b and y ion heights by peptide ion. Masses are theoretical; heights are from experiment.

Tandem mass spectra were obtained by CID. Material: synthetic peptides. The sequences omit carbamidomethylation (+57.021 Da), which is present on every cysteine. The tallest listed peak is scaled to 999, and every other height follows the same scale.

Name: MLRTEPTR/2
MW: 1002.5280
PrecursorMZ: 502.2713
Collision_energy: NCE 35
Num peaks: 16
175.119 220 y(1)
245.132 50 b(2)
276.167 70 y(2)
316.165 20 b(5)^2+
364.692 40 b(6)^2+
373.219 879 y(3)
380.209 90 y(6)^2+
401.233 190 b(3)
415.215 70 b(7)^2+
436.751 100 y(7)^2+
603.310 460 y(5)
631.323 999 b(5)
728.376 210 b(6)
759.411 20 y(6)
829.424 300 b(7)
872.495 10 y(7)

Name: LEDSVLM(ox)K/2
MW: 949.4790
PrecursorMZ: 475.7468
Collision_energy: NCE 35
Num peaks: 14
147.113 20 y(1)
243.134 340 b(2)
294.148 40 y(2)
358.161 70 b(3)
407.232 90 y(3)
419.205 10 y(7)^2+
445.193 30 b(4)
506.301 40 y(4)
544.261 40 b(5)
593.333 100 y(5)
657.345 20 b(6)
708.360 999 y(6)
804.381 30 b(7)
837.402 90 y(7)

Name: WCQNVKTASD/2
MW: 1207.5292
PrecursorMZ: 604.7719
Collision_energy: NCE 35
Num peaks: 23
221.077 280 y(2)
292.114 30 y(3)
310.666 20 y(6)^2+
347.117 529 b(2)
367.688 20 y(7)^2+
393.162 170 y(4)
431.717 40 y(8)^2+
459.219 90 b(7)^2+
475.176 170 b(3)
494.737 150 b(8)^2+
511.732 160 y(9)^2+
521.257 999 y(5)
538.253 300 b(9)^2+
589.219 200 b(4)
620.325 180 y(6)
688.287 749 b(5)
734.368 390 y(7)
816.382 180 b(6)
862.427 719 y(8)
917.430 150 b(7)
988.467 500 b(8)
1022.457 150 y(9)
1075.499 20 b(9)

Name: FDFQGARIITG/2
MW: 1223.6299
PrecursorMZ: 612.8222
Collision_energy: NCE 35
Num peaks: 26
177.087 80 y(2)
263.103 70 b(2)
290.171 40 y(3)
315.700 20 y(6)^2+
344.211 10 y(7)^2+
403.255 40 y(4)
408.240 20 y(8)^2+
410.171 80 b(3)
411.698 30 b(7)^2+
468.240 250 b(8)^2+
481.775 230 y(9)^2+
524.782 859 b(9)^2+
538.230 160 b(4)
539.288 170 y(10)^2+
559.356 230 y(5)
575.306 709 b(10)^2+
595.251 300 b(5)
630.393 120 y(6)
666.288 90 b(6)
687.415 450 y(7)
815.473 260 y(8)
822.389 220 b(7)
935.473 350 b(8)
962.542 110 y(9)
1048.557 999 b(9)
1077.569 40 y(10)

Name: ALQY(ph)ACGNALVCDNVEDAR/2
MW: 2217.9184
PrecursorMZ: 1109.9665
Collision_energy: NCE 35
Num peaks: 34
361.183 40 y(3)
490.226 90 y(4)
539.235 10 y(9)^2+
556.217 60 b(4)
589.294 50 y(5)
627.254 60 b(5)
703.337 110 y(6)
716.828 10 y(13)^2+
787.284 70 b(6)
818.364 150 y(7)
832.362 10 y(15)^2+
844.306 30 b(7)
953.877 10 y(16)^2+
958.349 90 b(8)
978.395 999 y(8)
1017.906 120 y(17)^2+
1029.386 200 b(9)
1074.448 20 y(18)^2+
1077.463 539 y(9)
1142.470 220 b(10)
1190.547 290 y(10)
1241.538 410 b(11)
1261.584 150 y(11)
1375.627 60 y(12)
1401.569 70 b(12)
1432.649 170 y(13)
1516.596 60 b(13)
1592.679 160 y(14)
1630.639 30 b(14)
1663.716 80 y(15)
1729.707 90 b(15)
1858.750 40 b(16)
1906.746 30 y(16)
1973.777 40 b(17)

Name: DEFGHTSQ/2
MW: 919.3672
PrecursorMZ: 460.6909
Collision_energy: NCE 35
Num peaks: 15
147.076 70 y(1)
234.108 30 y(2)
245.077 549 b(2)
335.156 30 y(3)
338.656 210 y(6)^2+
387.656 30 b(7)^2+
392.145 110 b(3)
403.177 50 y(7)^2+
449.167 50 b(4)
472.215 20 y(4)
529.237 280 y(5)
586.226 30 b(5)
676.305 999 y(6)
687.273 40 b(6)
774.305 190 b(7)

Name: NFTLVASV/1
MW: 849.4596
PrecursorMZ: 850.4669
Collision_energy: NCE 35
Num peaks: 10
262.119 30 b(2)
363.166 60 b(3)
375.224 30 y(4)
476.250 200 b(4)
488.308 60 y(5)
575.319 819 b(5)
589.356 90 y(6)
646.356 759 b(6)
733.388 999 b(7)
736.424 20 y(7)

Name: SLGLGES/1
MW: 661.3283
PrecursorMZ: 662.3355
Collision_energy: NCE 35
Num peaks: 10
201.123 40 b(2)
235.092 30 y(2)
258.145 160 b(3)
292.114 30 y(3)
371.229 280 b(4)
405.198 120 y(4)
428.250 160 b(5)
462.219 589 y(5)
557.293 999 b(6)
575.304 20 y(6)